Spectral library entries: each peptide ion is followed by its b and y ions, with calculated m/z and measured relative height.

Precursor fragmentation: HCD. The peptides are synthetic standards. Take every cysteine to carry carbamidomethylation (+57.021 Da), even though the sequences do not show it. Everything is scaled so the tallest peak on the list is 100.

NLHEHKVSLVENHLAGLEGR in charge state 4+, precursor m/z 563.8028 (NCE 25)
175.119 18 y(1)
228.134 12 b(2)
232.140 18 y(2)
301.666 12 y(6) 2+
365.193 12 b(3)
380.198 35 b(6) 2+
426.738 12 y(8) 2+
429.733 41 b(7) 2+
473.249 12 b(8) 2+
483.759 18 y(9) 2+
513.267 76 b(13) 3+
529.791 12 b(9) 2+
531.289 47 y(5)
541.306 24 y(15) 3+
550.962 47 b(14) 3+
574.641 18 b(15) 3+
586.992 24 y(16) 3+
593.648 12 b(16) 3+
597.815 35 y(11) 2+
602.326 100 y(6)
630.006 24 y(17) 3+
654.357 12 y(12) 2+
675.692 82 y(18) 3+
693.364 35 b(19) 3+
697.873 94 y(13) 2+
700.868 47 b(12) 2+
715.410 29 y(7)
747.407 41 y(14) 2+
769.397 41 b(13) 2+

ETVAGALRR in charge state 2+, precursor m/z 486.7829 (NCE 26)
175.119 65 y(1)
231.098 20 b(2)
286.685 6 y(5) 2+
322.204 11 y(6) 2+
330.166 12 b(3)
371.738 20 y(7) 2+
401.203 8 b(4)
422.262 100 y(8) 2+
515.341 4 y(4)
572.363 28 y(5)
643.400 31 y(6)
742.468 9 y(7)
798.447 52 b(8)

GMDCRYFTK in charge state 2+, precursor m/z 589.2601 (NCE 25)
147.113 41 y(1)
189.069 12 b(2)
248.160 43 y(2)
304.096 4 b(3)
395.229 8 y(3)
437.716 100 y(6) 2+
465.683 3 b(7) 2+
495.229 26 y(7) 2+
516.207 8 b(8) 2+
558.292 6 y(4)
560.749 11 y(8) 2+
620.228 8 b(5)
714.393 3 y(5)
783.291 10 b(6)
874.424 6 y(6)
930.360 38 b(7)
989.451 19 y(7)
1031.407 35 b(8)

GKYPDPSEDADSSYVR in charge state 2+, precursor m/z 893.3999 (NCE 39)
175.119 35 y(1)
186.124 61 b(2)
274.187 6 y(2)
349.187 42 b(3)
437.251 5 y(3)
524.283 8 y(4)
561.267 1 b(5)
611.315 93 y(5)
613.270 8 y(11) 2+
726.342 14 y(6)
797.379 47 y(7)
912.406 26 y(8)
1041.448 14 y(9)
1128.480 29 y(10)
1225.533 100 y(11)
1340.560 5 y(12)
1437.613 11 y(13)

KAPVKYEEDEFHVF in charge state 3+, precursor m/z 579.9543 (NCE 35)
166.086 90 y(1)
200.139 100 b(2)
265.155 80 y(2)
396.261 40 b(4)
402.214 70 y(3)
524.355 10 b(5)
549.282 20 y(4)
595.290 20 b(10) 2+
668.825 20 b(11) 2+
671.801 30 y(10) 2+
678.325 10 y(5)
737.354 10 b(12) 2+
769.862 40 y(12) 2+
793.352 10 y(6)
805.380 10 y(13) 2+
922.394 20 y(7)
1051.437 20 y(8)

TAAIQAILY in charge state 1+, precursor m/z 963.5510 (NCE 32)
173.092 15 b(2)
244.129 70 b(3)
295.165 7 y(2)
357.213 41 b(4)
408.249 5 y(3)
485.272 21 b(5)
556.309 100 b(6)
669.393 23 b(7)

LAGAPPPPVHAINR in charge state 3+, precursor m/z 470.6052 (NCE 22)
185.128 7 b(2)
242.150 10 b(3)
313.187 10 b(4)
452.262 9 y(8) 2+
500.788 10 y(9) 2+
549.314 100 y(10) 2+
613.344 9 y(12) 2+
648.862 4 y(13) 2+
903.516 2 y(8)
1000.569 1 y(9)